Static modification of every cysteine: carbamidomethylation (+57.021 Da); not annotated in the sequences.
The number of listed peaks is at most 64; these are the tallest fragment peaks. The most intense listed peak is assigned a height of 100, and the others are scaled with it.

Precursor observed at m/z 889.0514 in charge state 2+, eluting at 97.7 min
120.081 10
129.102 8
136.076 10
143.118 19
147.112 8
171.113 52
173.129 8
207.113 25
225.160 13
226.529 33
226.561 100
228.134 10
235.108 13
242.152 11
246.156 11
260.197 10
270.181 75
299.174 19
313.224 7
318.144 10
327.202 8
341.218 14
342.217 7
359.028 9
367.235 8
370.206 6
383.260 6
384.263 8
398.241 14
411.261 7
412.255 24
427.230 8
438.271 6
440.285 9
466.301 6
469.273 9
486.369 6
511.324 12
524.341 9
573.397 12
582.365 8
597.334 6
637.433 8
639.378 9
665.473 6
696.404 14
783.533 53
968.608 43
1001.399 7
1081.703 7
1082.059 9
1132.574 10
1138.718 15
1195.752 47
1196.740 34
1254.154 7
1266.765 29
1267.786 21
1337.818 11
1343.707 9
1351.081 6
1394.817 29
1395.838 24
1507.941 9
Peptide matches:
1. AVVLGAAGGIGQPLSLLLK - high, 99%
Calculated mass: 1776.0873 Da
Error: +0.5 ppm
Explained intensity: 54%
What each peak is: {"129.102": "y1-H2O", "143.118": "a2", "147.112": "y1", "171.113": "b2", "228.134": "GGI internal", "242.152": "LGA internal", "260.197": "y2", "270.181": "b3", "299.174": "IGQ internal", "341.218": "VLGA internal", "383.260": "b4", "411.261": "PLSL internal", "440.285": "b5", "486.369": "y4", "511.324": "b6", "524.341": "PLSLL internal", "573.397": "y5", "582.365": "b7", "637.433": "PLSLLL internal", "639.378": "b8", "696.404": "b9", "783.533": "y7", "968.608": "y9", "1081.703": "y10", "1138.718": "y11", "1195.752": "y12", "1266.765": "y13", "1337.818": "y14", "1394.817": "y15", "1507.941": "y16"}

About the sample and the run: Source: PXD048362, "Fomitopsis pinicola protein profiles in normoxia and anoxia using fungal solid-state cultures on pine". The sample material stems from Fomitopsis pinicola. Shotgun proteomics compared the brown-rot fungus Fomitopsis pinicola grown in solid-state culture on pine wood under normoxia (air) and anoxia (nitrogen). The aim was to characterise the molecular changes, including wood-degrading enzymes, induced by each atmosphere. Digestion was done with trypsin. Instrument for these spectra: Orbitrap Exploris 480.